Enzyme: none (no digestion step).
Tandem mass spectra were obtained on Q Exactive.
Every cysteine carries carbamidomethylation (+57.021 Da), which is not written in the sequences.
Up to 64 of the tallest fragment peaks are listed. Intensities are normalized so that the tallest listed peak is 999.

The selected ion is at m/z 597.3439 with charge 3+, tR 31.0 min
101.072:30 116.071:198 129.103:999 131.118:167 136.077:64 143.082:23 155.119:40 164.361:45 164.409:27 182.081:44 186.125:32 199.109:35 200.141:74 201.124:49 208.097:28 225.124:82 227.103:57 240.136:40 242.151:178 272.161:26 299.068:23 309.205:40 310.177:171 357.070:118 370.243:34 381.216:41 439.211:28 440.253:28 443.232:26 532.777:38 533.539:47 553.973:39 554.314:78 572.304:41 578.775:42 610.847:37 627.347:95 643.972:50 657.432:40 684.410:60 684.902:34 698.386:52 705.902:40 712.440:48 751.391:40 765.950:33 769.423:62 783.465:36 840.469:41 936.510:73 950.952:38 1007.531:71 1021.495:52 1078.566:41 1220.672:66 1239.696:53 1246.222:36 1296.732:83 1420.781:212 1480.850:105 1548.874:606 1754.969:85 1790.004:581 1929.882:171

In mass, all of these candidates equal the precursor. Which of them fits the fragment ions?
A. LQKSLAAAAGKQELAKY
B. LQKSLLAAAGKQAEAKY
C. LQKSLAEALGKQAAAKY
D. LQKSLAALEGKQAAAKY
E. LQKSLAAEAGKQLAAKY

A fits best.

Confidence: 99%
Assignments:
- Imm-Q, 101.072
- Imm-Y, 136.077
- y1, 182.081
- b2-NH3, 225.124
- b2, 242.151
- int(SLA), 272.161
- y2, 310.177
- b3, 370.243
- y3, 381.216
- y7^2+, 440.253
- y12^2+, 610.847
- b7, 712.440
- y6, 751.391
- y15-H2O^2+, 765.950
- b8, 783.465
- y8, 936.510
- y12, 1220.672
- b13, 1296.732
- y14, 1420.781
- b15, 1480.850
- y15, 1548.874